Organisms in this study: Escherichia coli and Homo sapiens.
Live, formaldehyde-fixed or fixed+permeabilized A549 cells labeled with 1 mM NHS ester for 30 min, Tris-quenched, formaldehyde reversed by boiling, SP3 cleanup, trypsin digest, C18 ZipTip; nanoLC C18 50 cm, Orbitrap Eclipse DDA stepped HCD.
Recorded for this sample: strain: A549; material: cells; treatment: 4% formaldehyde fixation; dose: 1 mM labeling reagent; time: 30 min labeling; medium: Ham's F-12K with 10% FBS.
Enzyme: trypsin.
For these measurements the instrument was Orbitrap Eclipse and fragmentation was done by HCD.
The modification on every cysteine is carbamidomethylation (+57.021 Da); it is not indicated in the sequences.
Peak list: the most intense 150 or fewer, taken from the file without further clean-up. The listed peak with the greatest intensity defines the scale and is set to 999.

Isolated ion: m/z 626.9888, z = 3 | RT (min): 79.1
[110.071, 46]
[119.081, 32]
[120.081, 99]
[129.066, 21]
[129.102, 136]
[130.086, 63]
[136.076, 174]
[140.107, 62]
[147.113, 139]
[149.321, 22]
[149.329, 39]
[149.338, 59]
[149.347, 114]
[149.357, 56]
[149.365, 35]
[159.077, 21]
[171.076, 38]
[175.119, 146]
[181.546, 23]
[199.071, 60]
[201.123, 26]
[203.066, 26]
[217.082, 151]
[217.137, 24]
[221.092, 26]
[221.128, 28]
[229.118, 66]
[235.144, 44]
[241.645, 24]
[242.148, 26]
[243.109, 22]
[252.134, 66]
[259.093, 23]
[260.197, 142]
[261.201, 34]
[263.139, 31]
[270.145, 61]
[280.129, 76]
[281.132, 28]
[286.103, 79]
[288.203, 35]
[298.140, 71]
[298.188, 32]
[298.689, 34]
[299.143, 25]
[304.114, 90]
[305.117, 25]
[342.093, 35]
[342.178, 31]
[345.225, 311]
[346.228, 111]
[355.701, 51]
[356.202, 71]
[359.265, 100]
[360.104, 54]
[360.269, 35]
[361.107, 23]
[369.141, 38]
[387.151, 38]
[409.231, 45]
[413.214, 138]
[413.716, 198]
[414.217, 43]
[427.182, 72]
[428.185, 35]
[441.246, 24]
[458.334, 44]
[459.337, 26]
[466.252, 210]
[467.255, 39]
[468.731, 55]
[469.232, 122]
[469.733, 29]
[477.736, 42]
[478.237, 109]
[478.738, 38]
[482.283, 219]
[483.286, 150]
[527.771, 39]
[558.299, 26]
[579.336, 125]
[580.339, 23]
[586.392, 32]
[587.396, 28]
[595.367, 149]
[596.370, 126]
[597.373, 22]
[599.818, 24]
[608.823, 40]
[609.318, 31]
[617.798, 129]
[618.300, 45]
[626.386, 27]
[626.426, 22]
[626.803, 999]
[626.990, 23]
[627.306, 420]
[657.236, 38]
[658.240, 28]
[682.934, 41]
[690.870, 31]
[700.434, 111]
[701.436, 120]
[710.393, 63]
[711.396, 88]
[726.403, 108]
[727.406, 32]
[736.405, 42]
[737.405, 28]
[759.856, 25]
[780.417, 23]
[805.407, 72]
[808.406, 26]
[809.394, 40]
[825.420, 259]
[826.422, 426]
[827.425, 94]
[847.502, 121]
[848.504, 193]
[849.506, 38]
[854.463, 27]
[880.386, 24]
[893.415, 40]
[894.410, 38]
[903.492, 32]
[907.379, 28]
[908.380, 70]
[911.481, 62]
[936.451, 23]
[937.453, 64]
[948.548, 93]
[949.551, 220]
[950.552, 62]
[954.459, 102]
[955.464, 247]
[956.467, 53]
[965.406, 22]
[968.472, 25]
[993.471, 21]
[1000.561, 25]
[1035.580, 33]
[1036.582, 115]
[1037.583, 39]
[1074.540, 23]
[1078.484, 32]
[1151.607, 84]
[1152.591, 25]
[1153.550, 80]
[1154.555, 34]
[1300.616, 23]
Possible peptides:
  KVVYEN[+0.9840]AYGQFIGPHR (confidence 0.85)
Modified residues: deamidation on N6
Formula: C87H127N23O24
Explained intensity: 12%
Bond coverage: 8 of 15
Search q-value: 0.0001
Observed mass: 1877.945 Da
Identified fragments:
y4	466.25
imm. Y	136.08
y1	175.12
y5	579.34
y6	726.40
imm. F	120.08
b10	1153.55
b7	805.41
y8	911.48
imm. H	110.07
y3	409.23
y4 M+1	467.26
b10 M+1	1154.56
y6 M+1	727.41
y7	854.46
b8	968.47
y9	1074.54
y5 M+1	580.34
b11	1300.62
precursor+++	626.99